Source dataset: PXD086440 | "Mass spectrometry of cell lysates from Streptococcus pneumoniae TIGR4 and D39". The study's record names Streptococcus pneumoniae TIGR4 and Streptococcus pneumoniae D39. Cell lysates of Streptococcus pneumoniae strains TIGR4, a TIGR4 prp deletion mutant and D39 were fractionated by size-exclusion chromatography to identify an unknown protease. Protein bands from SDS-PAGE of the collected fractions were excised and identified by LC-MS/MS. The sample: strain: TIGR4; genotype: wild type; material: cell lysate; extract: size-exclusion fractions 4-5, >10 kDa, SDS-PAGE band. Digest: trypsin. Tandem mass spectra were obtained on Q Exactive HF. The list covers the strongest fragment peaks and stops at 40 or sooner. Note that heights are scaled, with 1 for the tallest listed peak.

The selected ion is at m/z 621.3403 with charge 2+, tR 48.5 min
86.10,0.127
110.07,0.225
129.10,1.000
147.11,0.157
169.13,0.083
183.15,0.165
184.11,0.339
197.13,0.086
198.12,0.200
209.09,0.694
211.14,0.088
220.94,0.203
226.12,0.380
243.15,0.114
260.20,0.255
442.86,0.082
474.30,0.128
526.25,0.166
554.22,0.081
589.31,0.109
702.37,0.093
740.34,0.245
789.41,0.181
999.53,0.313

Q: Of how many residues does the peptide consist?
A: The peptide has 11 residues.

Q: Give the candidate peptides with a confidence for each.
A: NKPLAEDVDLK
Posterior probability: 99%

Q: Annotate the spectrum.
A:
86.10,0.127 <L/I immonium>
110.07,0.225 <?>
129.10,1.000 <y1-18>
147.11,0.157 <y1>
169.13,0.083 <?>
183.15,0.165 <?>
184.11,0.339 <?>
197.13,0.086 <?>
198.12,0.200 <?>
209.09,0.694 <?>
211.14,0.088 <?>
220.94,0.203 <?>
226.12,0.380 <b2-17>
243.15,0.114 <b2>
260.20,0.255 <y2>
442.86,0.082 <?>
474.30,0.128 <y4>
526.25,0.166 <internal PLAED>
554.22,0.081 <?>
589.31,0.109 <y5>
702.37,0.093 <?>
740.34,0.245 <?>
789.41,0.181 <y7>
999.53,0.313 <y9>

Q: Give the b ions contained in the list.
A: b2.

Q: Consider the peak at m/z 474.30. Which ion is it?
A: Peak at m/z 474.30, assigned y4: the last 4 residues (VDLK), charge 1+.

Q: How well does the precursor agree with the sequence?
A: The theoretical value, m/z 621.3404, yields a relative error of -0.2 ppm.